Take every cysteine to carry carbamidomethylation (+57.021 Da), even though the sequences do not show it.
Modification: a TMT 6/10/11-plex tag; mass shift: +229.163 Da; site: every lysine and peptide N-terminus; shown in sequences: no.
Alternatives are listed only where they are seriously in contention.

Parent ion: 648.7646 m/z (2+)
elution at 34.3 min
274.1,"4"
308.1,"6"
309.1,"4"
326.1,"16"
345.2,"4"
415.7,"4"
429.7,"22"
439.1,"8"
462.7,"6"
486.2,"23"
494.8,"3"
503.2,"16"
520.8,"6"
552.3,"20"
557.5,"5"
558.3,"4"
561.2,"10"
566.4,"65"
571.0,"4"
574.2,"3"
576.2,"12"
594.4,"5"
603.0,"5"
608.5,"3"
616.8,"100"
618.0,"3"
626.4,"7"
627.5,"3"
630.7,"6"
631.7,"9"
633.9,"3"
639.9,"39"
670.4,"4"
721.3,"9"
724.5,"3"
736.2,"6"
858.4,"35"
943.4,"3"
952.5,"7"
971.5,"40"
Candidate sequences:
1. DSECHLCM[+15.9949] (99%)
Modified residues: oxidation on M8
Elemental formula: C47[13C]4H82N13[15N]O19S3
Monoisotopic mass: 1295.5147 Da
Cleavages seen: 6 of 7
Source protein: Pulmonary surfactant-associated protein B (SFTPB, P07988)
Organism: Homo sapiens
Measured neutral mass: 1295.515 Da
Order not shown by the fragments: S2-E3
What each peak is:
274.1,"4" <?>
308.1,"6" <y2-H2O+>
309.1,"4" <?>
326.1,"16" <y2+>
345.2,"4" <b1+>
415.7,"4" <?>
429.7,"22" <b5++>
439.1,"8" <y3+>
462.7,"6" <?>
486.2,"23" <b6++>
494.8,"3" <?>
503.2,"16" <?>
520.8,"6" <?>
552.3,"20" <?>
557.5,"5" <?>
558.3,"4" <?>
561.2,"10" <b3+>
566.4,"65" <b7++>
571.0,"4" <?>
574.2,"3" <?>
576.2,"12" <y4+>
594.4,"5" <?>
603.0,"5" <?>
608.5,"3" <?>
616.8,"100" <?>
618.0,"3" <?>
626.4,"7" <?>
627.5,"3" <?>
630.7,"6" <?>
631.7,"9" <?>
633.9,"3" <?>
639.9,"39" <precursor-H2O++>
670.4,"4" <?>
721.3,"9" <b4+>
724.5,"3" <?>
736.2,"6" <y5+>
858.4,"35" <b5+>
943.4,"3" <a6+>
952.5,"7" <y7+>
971.5,"40" <b6+>

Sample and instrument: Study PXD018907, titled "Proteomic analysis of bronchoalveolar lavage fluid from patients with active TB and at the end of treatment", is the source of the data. Sampled organism(s): Homo sapiens. Digestion of the proteins employed trypsin. The mass spectrometer used was Orbitrap Fusion Lumos, with CID as the fragmentation method. Fragments were measured at unit resolution, so match them within 0.5 m/z.